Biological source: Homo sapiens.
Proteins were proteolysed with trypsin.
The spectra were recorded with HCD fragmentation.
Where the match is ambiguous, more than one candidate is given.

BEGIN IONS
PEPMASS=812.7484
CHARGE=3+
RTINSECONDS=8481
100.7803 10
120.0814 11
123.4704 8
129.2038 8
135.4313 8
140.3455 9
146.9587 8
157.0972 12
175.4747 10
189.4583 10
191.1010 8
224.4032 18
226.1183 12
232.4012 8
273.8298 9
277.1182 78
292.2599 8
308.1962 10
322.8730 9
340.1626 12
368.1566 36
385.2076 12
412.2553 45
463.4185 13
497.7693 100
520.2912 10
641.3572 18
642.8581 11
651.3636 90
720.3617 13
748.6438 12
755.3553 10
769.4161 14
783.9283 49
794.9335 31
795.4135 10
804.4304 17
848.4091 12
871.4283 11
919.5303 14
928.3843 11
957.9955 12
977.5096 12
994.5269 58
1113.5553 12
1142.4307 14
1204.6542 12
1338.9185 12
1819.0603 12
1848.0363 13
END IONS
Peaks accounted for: 120.0814: immonium F; 226.1183: int QP; 277.1182: b2; 308.1962: int PPL; 385.2076: y7++; 412.2553: y4; 497.7693: y9++; 641.3572: y6; 642.8581: y12-NH3++; 651.3636: y12++; 769.4161: y7; 977.5096: y9-NH3; 994.5269: y9; 1204.6542: y11
Match: FELPMGTTEQPPLPQQTQPPAK selected as M+1
Estimated confidence: fairly high
PTMs: none; Chemical formula: C109H171N27O34S; Calculated mass: 2434.2202 Da; Intensity explained: 50%; Bonds covered: 7 of 21; Source protein: Cleavage and polyadenylation specificity factor subunit 4 (CPSF4, O95639); Species: Homo sapiens; Measured neutral mass: 2435.223 Da (M+1 peak); Residues whose order the peaks leave open: F1-E2, L3-Q10, P12-L13, P14-Q15, T17-Q18, P19-K22